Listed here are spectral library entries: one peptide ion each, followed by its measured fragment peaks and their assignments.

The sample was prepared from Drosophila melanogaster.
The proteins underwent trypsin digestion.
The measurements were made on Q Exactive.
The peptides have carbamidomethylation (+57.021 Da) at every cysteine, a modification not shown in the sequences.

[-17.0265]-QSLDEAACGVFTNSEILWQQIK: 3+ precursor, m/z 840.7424
120.081/45.14 "Imm-F"|129.103/8.29 "y1-18"|130.087/8.98 "y1-17"|136.076/12.48|143.118/5.73
147.113/13.10 "y1"|159.092/12.35 "Imm-W"|171.113/6.47|175.119/12.59|198.088/4.03
201.124/13.42 "internal-SL"|203.104/5.99|204.135/4.93|207.100/4.53|217.083/4.33 "internal-SE"
229.119/11.80 "internal-LD"|245.077/32.98 "internal-DE"|289.098/4.39 "internal-ACG"|294.146/4.68 "b3-18"|312.156/9.23 "b3"
316.114/12.83 "internal-DEA"|317.128/10.75 "internal-CGV"|358.162/10.53 "internal-LDE"|371.231/5.94 "y3-17"|381.178/5.77
388.255/7.40 "y3"|399.188/4.17 "a4"|411.188/4.52|415.130/8.20|419.241/25.93
427.184/31.25 "b4"|443.202/4.30 "internal-WQQ"|498.305/7.04 "y4-18"|499.289/6.81 "y4-17"|516.313/14.64 "y4"
531.304/5.00|538.214/4.58 "b5-18"|556.227/21.53 "b5"|609.259/6.96 "b6-18"|627.267/21.55 "b6"
629.285/4.58|698.302/14.89 "b7"|702.396/41.48 "y5"|710.318/4.99|738.359/4.61
815.483/37.82 "y6"|831.391/4.52|928.569/15.61 "y7"|935.475/6.79|956.453/5.46
982.441/6.62|998.442/4.93|1057.594/11.83 "y8"|1144.641/9.81 "y9"|1149.619/7.73
1245.597/4.80|1246.579/5.22|1246.600/5.06|1258.669/5.71 "y10"|1261.560/23.82
1359.703/6.56 "y11"|1506.790/8.09 "y12"|1522.739/7.47|1679.787/100.00
ID confidence: confident